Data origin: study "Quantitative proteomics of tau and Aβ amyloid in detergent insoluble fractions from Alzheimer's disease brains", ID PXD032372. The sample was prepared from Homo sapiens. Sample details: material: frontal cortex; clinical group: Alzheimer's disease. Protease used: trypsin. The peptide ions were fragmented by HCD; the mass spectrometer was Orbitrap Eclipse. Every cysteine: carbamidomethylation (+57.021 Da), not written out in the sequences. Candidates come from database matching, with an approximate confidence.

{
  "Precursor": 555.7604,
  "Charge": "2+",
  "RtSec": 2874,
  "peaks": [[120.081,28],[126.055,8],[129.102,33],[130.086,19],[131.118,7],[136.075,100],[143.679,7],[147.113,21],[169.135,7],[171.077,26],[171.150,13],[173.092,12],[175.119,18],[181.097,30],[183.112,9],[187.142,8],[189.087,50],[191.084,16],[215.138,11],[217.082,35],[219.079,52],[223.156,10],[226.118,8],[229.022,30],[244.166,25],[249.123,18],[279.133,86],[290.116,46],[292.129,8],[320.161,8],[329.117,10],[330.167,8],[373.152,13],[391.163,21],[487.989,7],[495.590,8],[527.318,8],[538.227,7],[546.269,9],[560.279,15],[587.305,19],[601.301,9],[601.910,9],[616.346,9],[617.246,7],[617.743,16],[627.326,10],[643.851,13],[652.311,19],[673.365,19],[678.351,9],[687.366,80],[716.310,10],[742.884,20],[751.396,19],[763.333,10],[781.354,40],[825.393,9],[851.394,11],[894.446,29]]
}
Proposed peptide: SEIECFTPK (confidence 0.99)
Modifications: only the fixed ones; Calculated monoisotopic mass: 1109.5063 Da; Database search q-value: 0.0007; Protein's organism: Homo sapiens; Neutral mass: 1109.506 Da; Order not shown by the fragments: S1-E2, C5-T7
Ions assigned:
120.081	Imm-F
129.102	y1-H2O
130.086	y1-NH3
147.113	y1
189.087	a2
217.082	b2
244.166	y2
330.167	b3
652.311	y5
781.354	y6
894.446	y7